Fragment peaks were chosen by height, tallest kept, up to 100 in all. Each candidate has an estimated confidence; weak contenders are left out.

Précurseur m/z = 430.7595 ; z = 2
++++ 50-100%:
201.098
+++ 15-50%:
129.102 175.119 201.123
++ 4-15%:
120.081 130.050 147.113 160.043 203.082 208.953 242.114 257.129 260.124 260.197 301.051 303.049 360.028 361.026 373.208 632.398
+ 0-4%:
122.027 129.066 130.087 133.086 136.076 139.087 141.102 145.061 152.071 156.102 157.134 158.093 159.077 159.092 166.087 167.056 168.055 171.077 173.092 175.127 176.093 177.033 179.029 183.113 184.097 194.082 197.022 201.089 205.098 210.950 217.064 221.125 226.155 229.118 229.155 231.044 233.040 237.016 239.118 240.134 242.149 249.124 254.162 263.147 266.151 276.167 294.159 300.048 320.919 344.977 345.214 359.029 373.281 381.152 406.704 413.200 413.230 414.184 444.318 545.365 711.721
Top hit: DLSTAILK
Certainty: 90%
Formula: C38H69N9O13 | Calculated mass: 859.5015 Da | Mass error: +3.4 ppm | Backbone bonds with an ion: 6 of 7 | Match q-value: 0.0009 | From protein: Transitional endoplasmic reticulum ATPase (VCP, P55072) | Residues: 11-18 | Species: Homo sapiens | Peptide ends: one end was not made by the enzyme | Order taken from the database: D1-L2
What each peak is: 129.10 [y1-H2O] | 130.09 [y1-NH3] | 147.11 [y1] | 201.12 [a2] | 229.12 [b2] | 260.20 [y2] | 373.28 [y3] | 444.32 [y4] | 545.37 [y5] | 632.40 [y6]

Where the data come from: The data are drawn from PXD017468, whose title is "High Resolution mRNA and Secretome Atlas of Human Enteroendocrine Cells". Organism of origin: Homo sapiens. Sample details: material: organoid conditioned medium; treatment: forskolin; dose: 10 µM; time: 24 h secretion after 5 days differentiation; extract: 10 kDa filtrate, endogenous peptides. Cleaved with trypsin. Acquisition details: instrument Q Exactive HF, fragmentation HCD.